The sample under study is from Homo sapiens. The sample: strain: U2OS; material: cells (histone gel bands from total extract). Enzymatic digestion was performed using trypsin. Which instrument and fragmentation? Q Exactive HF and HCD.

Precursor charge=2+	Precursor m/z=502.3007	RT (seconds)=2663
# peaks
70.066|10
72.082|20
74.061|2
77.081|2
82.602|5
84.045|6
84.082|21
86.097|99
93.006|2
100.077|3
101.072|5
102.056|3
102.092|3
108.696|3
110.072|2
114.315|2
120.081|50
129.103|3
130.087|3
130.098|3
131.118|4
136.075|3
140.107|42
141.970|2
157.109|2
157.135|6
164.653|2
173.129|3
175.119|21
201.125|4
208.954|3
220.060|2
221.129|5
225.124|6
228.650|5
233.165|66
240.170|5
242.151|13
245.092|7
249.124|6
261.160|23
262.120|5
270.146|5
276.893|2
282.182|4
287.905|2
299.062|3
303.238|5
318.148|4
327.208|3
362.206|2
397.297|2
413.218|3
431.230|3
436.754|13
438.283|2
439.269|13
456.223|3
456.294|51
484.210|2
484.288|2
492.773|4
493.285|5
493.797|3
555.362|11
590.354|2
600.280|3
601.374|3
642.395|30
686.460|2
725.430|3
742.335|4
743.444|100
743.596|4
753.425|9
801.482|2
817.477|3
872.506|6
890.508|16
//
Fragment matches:
Imm-P 70.07
Imm-V 72.08
Imm-T 74.06
Imm-L/I 86.10
Imm-F 120.08
y1-H2O 157.11
y1 175.12
int FT-CO 221.13
a2 233.17
int FT 249.12
b2 261.16
int PK[+56.0262] 282.18
b3 362.21
b4-H2O 431.23
y7-H2O++ 436.75
y3-H2O 438.28
y3-NH3 439.27
y3 456.29
y4 555.36
y5 642.40
y6-H2O 725.43
y6 743.44
y7-H2O 872.51
y7 890.51
Likeliest peptide: IFTSVPK[+56.0262]R
Match confidence: highly likely
Runners-up: none
PTMs: propionylation on K7 | Chemical formula: C47H78N12O12 | Theoretical neutral mass: 1002.5862 Da | Share of listed intensity explained: 68% | Neutral mass: 1002.587 Da